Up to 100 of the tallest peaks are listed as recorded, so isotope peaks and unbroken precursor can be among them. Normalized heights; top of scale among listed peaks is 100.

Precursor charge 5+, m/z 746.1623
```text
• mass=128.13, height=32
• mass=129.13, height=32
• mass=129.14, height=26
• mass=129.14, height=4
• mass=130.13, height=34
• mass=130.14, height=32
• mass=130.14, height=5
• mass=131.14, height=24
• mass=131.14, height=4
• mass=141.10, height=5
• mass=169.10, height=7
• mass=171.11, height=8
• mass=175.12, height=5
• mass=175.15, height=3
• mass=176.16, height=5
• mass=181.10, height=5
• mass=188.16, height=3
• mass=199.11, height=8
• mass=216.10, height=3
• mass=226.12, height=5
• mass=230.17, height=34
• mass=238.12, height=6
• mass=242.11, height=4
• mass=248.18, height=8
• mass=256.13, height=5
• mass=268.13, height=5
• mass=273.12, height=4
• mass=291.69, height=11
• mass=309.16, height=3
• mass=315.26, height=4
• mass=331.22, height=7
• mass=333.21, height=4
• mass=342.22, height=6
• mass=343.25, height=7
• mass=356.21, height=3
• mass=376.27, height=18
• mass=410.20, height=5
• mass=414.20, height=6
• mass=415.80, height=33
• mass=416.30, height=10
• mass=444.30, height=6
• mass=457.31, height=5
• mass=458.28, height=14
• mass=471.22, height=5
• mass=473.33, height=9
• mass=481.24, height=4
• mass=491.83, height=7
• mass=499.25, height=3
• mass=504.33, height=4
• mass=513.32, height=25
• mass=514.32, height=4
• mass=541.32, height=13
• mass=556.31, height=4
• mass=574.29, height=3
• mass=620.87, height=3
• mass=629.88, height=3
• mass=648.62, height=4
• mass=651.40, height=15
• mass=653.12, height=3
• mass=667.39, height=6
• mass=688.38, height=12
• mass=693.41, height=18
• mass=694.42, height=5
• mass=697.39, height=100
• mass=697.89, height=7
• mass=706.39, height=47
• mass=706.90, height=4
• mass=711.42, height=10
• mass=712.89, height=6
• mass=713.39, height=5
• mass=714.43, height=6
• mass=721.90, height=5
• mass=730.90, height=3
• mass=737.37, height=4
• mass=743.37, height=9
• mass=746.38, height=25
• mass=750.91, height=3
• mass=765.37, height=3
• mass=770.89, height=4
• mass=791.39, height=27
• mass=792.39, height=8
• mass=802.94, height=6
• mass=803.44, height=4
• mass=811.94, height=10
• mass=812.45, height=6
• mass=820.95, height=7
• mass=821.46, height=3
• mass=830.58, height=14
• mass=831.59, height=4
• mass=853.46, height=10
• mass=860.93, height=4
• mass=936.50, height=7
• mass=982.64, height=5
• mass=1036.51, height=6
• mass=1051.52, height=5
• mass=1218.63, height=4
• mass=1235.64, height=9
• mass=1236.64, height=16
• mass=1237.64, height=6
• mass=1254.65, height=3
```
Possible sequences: {"[+229.1629]-TLS[+79.9663]PTPASATAPTSQGIPT[+79.9663]SDEES[+79.9663]TPK[+229.1629]K[+229.1629]": "70%", "[+229.1629]-TLSPT[+79.9663]PASATAPTSQGIPT[+79.9663]SDEEST[+79.9663]PK[+229.1629]K[+229.1629]": "15%"}
Fragment annotation (best match):
tag reporter	128.13
tag reporter	129.13
tag reporter	129.14
tag reporter	129.14
tag reporter	130.13
tag reporter	130.14
tag reporter	130.14
tag reporter	131.14
tag reporter	131.14
whole tag	230.17
int. PAS-H2O	238.12
int. PAS	256.13
int. SQG	273.12
b1	331.22
y1	376.27
int. PTSQ	414.20
y3 2+	415.80
y3 2+ 13C	416.30
b2	444.30
y4-H2O 2+	457.31
int. PTSQG	471.22
int. PASATA	499.25
b3-H3PO4	513.32
b3-H3PO4 13C	514.32
y7-H3PO4 2+	629.88
b5-H3PO4	711.42
y9-H3PO4 2+	730.90
y9-H2O 2+	770.89
b5-H2O	791.39
b5-H2O 13C	792.39
y3	830.58
y3 13C	831.59

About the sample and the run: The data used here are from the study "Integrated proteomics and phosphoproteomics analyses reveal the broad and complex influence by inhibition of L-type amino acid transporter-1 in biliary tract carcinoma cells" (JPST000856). Sample source (organism): Homo sapiens. The sample: strain: KKU-213; material: biliary tract cancer cells; extract: IMAC phosphopeptide enrichment. The digest was prepared with trypsin. MS/MS acquired on Q Exactive.